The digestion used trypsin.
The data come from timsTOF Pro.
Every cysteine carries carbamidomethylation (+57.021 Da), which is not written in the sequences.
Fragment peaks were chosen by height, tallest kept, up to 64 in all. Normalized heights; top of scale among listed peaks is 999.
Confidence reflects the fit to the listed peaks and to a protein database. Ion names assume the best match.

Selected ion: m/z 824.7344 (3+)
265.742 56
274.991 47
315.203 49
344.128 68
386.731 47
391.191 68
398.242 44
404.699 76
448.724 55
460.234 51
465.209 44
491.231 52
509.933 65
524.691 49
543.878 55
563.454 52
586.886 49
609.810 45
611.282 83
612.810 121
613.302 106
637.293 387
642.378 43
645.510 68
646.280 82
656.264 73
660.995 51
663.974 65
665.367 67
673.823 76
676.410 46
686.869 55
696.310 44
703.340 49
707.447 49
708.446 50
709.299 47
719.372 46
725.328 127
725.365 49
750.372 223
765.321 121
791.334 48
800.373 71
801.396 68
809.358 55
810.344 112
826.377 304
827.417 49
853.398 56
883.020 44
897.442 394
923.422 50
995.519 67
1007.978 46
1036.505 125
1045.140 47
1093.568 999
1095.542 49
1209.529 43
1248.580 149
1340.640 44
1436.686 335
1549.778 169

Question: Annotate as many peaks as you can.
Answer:
* 344.128 = int. PDM
* 611.282 = b5
* 612.810 = y10++
* 637.293 = y5
* 725.328 = b6
* 750.372 = y6
* 809.358 = b7-NH3
* 826.377 = b7
* 897.442 = y7
* 923.422 = b8
* 1036.505 = b9
* 1093.568 = y9
* 1248.580 = b11
* 1436.686 = y12
* 1549.778 = y13

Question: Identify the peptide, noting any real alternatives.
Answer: AVYYNNTPIPDMPVFLFEGER
Confidence in the match: firm, 99%
Alternative assignments: none in contention

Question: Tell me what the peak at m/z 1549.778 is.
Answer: Identity of m/z 1549.778: y13 - the last 13 residues (IPDMPVFLFEGER), charge 1+.

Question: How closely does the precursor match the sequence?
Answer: Computed m/z 824.7350, giving -0.7 ppm error.

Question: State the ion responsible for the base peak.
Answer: That's y9 at m/z 1093.568, in other words the last 9 residues (PVFLFEGER), charge 1+.